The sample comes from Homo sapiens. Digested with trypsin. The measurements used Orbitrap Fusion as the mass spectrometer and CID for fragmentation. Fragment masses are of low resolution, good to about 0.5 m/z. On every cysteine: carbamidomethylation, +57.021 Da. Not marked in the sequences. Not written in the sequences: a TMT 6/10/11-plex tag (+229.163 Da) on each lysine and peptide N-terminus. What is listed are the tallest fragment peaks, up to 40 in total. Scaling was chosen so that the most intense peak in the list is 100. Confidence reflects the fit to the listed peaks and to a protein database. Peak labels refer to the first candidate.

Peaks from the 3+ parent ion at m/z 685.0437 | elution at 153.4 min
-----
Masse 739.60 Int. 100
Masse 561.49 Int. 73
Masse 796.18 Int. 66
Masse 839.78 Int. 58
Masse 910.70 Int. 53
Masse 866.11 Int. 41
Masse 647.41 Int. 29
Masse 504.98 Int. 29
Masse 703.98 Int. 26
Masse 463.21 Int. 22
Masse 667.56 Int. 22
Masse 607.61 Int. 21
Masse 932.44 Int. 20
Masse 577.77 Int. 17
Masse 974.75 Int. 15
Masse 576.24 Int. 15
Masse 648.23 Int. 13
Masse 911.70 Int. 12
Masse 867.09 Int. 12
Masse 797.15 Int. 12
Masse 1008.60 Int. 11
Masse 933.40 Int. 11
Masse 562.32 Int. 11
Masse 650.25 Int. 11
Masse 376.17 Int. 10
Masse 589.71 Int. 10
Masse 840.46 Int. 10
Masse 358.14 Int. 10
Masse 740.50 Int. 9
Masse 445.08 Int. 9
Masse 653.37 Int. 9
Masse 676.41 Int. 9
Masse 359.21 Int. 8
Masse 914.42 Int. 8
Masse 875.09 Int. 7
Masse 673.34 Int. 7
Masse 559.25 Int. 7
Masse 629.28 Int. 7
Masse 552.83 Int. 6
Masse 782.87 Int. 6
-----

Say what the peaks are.
- 376.17: y(4)+
- 463.21: y(5)+
- 576.24: y(6)+
- 932.44: y(10)+
- 653.37: b(3)+
- 1008.60: b(6)+
- 504.98: b(6)++
- 561.49: b(7)++
- 589.71: b(8)++
- 703.98: b(10)++
- 739.60: b(11)++
- 796.18: b(12)++
- 839.78: b(13)++
- 875.09: b(14)++
- 910.70: b(15)++
- 974.75: b(16)++
- 358.14: y(4)-H2O+
- 559.25: y(6)-NH3+
- 629.28: y(7)-H2O+
- 914.42: y(10)-H2O+
- 866.11: b(14)-H2O++
- 647.41: y(7)+ or b(9)++
- 933.40: y(10)+ isotope

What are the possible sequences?
IYFLNQLGDLALSAAQS
Assignment confidence: firm
Next best: none found

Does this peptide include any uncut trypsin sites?
No missed cleavages.

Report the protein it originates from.
RNA cytidine acetyltransferase (NAT10, Q9H0A0), residues 848 to 864.

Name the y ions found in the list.
y4, y5, y6 and y10.

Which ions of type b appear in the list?
b3, b6, b7, b8, b10, b11, b12, b13, b14, b15 and b16.